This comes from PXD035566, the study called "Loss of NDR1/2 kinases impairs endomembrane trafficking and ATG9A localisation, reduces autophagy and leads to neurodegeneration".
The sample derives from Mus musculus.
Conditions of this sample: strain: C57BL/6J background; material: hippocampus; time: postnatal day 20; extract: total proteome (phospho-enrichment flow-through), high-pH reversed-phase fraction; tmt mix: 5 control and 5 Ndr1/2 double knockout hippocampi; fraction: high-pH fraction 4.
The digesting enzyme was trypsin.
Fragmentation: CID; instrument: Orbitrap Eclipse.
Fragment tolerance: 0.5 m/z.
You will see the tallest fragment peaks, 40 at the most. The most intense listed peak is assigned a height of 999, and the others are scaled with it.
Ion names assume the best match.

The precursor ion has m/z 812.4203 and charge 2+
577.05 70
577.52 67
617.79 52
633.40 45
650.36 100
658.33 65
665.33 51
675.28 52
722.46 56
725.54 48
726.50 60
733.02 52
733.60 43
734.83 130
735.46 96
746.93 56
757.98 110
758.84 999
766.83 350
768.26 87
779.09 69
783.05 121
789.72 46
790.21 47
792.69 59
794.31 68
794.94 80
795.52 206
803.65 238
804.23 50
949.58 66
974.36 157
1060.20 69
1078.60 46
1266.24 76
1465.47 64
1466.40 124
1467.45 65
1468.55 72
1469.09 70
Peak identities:
650.36 → y3
949.58 → y6
1078.60 → y7
617.79 → y8(2+)
675.28 → b3
974.36 → b6
633.40 → y3-17
658.33 → b3-17
803.65 → precursor-18(2+)
Possible identities:
1) (+229.16)-C(+57.02)REVAENC(+57.02)K(+229.16) (confident, 99%)
PTMs: a TMT 6/10/11-plex tag on the N-terminus, carbamidomethylation on C1, carbamidomethylation on C8 and a TMT 6/10/11-plex tag on K9
Chemical formula: C60[13C]8H116N18[15N]2O21S2
Calculated monoisotopic mass: 1622.8274 Da
Mass error: -0.9 ppm
Intensity explained: 19%
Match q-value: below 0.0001
From protein: Isocitrate dehydrogenase [NAD] subunit alpha, mitochondrial (Idh3a, Q9D6R2)
Order taken from the database: V4-E6, N7-K9